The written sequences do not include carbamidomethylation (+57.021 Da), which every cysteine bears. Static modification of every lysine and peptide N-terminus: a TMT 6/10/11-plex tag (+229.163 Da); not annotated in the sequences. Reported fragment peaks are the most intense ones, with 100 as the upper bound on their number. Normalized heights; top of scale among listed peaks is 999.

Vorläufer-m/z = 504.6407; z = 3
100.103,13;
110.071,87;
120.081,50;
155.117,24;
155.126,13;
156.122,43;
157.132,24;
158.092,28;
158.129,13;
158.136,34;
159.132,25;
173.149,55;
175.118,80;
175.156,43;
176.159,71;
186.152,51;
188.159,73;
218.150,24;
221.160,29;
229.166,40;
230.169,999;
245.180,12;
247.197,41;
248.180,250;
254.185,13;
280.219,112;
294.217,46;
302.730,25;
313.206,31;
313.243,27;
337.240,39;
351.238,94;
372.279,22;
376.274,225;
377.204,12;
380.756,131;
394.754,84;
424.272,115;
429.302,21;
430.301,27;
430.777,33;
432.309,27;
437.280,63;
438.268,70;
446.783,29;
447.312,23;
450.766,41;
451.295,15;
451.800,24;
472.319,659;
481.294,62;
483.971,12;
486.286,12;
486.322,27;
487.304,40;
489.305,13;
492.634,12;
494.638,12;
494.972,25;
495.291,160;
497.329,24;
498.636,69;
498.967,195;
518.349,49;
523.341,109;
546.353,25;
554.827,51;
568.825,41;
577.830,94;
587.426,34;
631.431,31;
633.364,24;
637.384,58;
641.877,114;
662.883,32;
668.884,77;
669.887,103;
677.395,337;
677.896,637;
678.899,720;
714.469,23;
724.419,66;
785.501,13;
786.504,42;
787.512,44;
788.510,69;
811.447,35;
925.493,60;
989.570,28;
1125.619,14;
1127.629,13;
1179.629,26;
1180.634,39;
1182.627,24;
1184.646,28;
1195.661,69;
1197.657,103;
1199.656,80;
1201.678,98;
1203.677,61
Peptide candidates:
1. KNSSNFK	confident, 99%
Precursor error: -4.8 ppm
Share of listed intensity explained: 29%
Bond coverage: 6 of 6
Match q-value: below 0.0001
Protein match: Histone deacetylase 1 (Hdac1, O09106)
Residues: 432-438
Observed mass: 1510.900 Da
Residues the ladder does not order: none
Marked peaks: 120.081 -> imm. F | 230.169 -> whole tag | 294.217 -> b1^2 | 351.238 -> b2^2 | 376.274 -> y1 | 394.754 -> b3^2 | 438.268 -> b4^2 | 486.286 -> b5-H2O^2 | 495.291 -> b5^2 | 498.636 -> prec-H2O^3 | 498.967 -> prec-NH3^3 | 523.341 -> y2 | 568.825 -> b6^2 | 587.426 -> b1 | 637.384 -> y3 | 724.419 -> y4 | 811.447 -> y5 | 925.493 -> y6 | 989.570 -> b5

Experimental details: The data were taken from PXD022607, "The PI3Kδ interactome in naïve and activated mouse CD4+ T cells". The sample originates from Mus musculus. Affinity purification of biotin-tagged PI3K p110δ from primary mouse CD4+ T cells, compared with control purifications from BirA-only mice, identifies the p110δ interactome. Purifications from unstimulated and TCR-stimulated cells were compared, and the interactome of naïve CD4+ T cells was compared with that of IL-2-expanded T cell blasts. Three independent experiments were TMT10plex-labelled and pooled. Experimental condition: material: CD4+ T cell blasts; extract: streptavidin affinity purification; mixed: p110δ-AviTag vs control pull-down, unstimulated vs TCR-stimulated. Protease: trypsin. The measurements used Q Exactive Plus as the mass spectrometer and HCD for fragmentation.